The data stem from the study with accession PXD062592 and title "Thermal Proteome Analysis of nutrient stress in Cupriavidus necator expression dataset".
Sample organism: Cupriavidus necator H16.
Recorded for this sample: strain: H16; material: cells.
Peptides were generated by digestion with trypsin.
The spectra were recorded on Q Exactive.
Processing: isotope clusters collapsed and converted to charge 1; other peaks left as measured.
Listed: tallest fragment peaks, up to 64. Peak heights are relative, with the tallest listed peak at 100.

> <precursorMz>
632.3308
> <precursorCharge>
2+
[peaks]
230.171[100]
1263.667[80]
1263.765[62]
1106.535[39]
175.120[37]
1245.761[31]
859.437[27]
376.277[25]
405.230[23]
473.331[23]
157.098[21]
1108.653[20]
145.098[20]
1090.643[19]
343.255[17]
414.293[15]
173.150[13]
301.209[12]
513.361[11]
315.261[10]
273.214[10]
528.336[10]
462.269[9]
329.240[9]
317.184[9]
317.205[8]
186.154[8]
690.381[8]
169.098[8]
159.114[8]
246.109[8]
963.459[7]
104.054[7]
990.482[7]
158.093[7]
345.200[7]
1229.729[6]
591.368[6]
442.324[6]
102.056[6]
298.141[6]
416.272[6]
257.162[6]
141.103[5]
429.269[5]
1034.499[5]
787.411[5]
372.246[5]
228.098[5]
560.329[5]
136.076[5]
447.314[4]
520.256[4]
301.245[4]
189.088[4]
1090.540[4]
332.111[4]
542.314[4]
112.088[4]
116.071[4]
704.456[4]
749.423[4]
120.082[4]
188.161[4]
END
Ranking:
1. (tmt)-AAGVSEDMVR	99%
Modifications: a TMT 6/10/11-plex tag on the N-terminus; Chemical formula: C49[13C]4H91N14[15N]O18S; Calculated mass: 1262.6492 Da; Mass error: -1.7 ppm; Intensity explained: 41%; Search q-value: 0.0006; Source protein: Aminotransferase class I/II-fold pyridoxal phosphate-dependent enzyme (metY2, Q0JZ13); Taxon: Cupriavidus necator; Precursor neutral mass: 1262.647 Da
Ions assigned: 102.056 [E immonium] | 104.054 [M immonium] | 112.088 [R-NH3 immonium] | 158.093 [y1-NH3] | 175.120 [y1] | 230.171 [tag ion] | 257.162 [y2-NH3] | 273.214 [a1] | 301.209 [b1] | 372.246 [b2] | 405.230 [y3] | 429.269 [b3] | 520.256 [y4] | 528.336 [b4] | 859.437 [b7] | 963.459 [y9] | 990.482 [b8] | 1263.667 [p]